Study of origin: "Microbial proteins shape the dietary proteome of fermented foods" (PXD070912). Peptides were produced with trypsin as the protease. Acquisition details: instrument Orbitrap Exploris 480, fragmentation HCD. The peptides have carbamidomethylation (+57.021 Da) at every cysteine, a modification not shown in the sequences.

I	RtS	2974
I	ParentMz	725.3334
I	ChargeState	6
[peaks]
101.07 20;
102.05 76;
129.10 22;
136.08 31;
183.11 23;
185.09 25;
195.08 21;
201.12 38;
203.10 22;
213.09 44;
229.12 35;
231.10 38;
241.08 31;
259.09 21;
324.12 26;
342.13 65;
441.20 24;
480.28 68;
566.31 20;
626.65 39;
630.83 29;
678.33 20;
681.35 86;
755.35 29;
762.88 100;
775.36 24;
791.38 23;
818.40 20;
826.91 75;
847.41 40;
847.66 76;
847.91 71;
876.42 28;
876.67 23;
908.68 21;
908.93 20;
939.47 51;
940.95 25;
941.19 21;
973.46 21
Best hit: ETEVEEEDPELVTCKHQCQQPQQYTEGDKRVCLQR
ID confidence: 60%
Neutral mass: 4345.957 Da
Interpreted peaks: 480.28: y7^2+; 566.31: y9^2+; 630.83: y10^2+; 681.35: y11^2+; 762.88: y12^2+; 826.91: y13^2+; 939.47: y15^2+; 626.65: y15^3+; 231.10: b2; 818.40: y13-NH3^2+; 213.09: b2-H2O; 342.13: b3-H2O; 441.20: b4-H2O; 102.05: a1; 203.10: a2; 183.11: internal VT-H2O; 201.12: internal VT; 229.12: internal EV; 241.08: internal EE-H2O; 259.09: internal EE; 101.07: Imm-Q; 136.08: Imm-Y